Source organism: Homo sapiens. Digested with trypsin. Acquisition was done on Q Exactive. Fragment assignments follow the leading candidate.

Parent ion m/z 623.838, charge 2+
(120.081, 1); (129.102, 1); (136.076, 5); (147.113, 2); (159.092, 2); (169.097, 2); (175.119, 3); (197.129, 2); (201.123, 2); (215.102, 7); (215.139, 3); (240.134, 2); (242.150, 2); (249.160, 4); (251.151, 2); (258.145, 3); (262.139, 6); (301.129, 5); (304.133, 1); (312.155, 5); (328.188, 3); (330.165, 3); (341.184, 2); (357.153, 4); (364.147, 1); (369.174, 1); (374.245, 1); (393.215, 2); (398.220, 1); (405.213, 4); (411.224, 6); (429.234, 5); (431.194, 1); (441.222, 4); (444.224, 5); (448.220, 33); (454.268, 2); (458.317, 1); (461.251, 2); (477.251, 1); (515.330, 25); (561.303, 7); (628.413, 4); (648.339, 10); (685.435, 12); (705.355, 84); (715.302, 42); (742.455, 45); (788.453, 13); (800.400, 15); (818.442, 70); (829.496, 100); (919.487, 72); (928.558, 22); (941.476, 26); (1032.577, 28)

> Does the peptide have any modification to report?
Yes, report deamidation on N2.

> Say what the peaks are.
ion	m/z
y1-H2O	129.102
y1	147.113
imm(W)	159.092
internal LT-H2O	197.129
internal SI	201.123
b2	215.102
internal LT	215.139
internal LGS-H2O	240.134
internal LGS	258.145
y2	262.139
internal N(+0.98)LT-H2O	312.155
b3	328.188
internal N(+0.98)LT	330.165
b4-H2O	411.224
b4	429.234
y3-NH3	431.194
internal GSIW	444.224
y3	448.220
y4	561.303
y5	648.339
y6	705.355
y7	818.442
y8	919.487
y9	1032.577

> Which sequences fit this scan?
{"VN(+0.98)LTLGSIWDK": "99%"}